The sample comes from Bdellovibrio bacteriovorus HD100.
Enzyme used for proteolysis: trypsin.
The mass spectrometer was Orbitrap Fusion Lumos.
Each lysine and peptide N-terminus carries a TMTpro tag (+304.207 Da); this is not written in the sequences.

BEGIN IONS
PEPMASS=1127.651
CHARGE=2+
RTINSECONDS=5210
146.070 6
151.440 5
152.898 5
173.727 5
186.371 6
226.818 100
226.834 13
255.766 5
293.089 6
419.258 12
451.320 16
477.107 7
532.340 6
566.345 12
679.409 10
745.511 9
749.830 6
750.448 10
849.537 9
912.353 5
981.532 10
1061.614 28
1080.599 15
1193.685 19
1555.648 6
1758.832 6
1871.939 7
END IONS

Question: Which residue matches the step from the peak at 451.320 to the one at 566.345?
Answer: The gap is 115.025, which matches aspartate (D), residue mass 115.027.

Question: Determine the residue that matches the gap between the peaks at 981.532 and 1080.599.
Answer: The gap equals 99.067 and corresponds to valine (V), which has a residue mass of 99.068.

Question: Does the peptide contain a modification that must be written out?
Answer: The answer is no.

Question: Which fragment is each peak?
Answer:
y(1)+ +K: 451.32
y(2)+ +D: 566.35
y(5)+ +ALV: 849.54
y(7)+ +PD: 1061.61
b(1)+ +N: 419.26
b(2)+ +I: 532.34
b(3)+ +F: 679.41
b(4)+ +A: 750.45
b(7)+ +SSG: 981.53
b(8)+ +V: 1080.60
b(9)+ +I: 1193.69

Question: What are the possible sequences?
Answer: NIFASSGVIPDALVDK
P(correct): 0.99
Not ruled out: -

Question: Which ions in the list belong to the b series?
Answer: b1, b2, b3, b4, b7, b8 and b9.

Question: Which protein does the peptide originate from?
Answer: General secretion pathway protein C (gspC, Q6MMM7), residues 72 to 87.

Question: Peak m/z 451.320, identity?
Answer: Ion: y(1)+. m/z: 451.320. Corresponds to the last residue (K), charge 1+.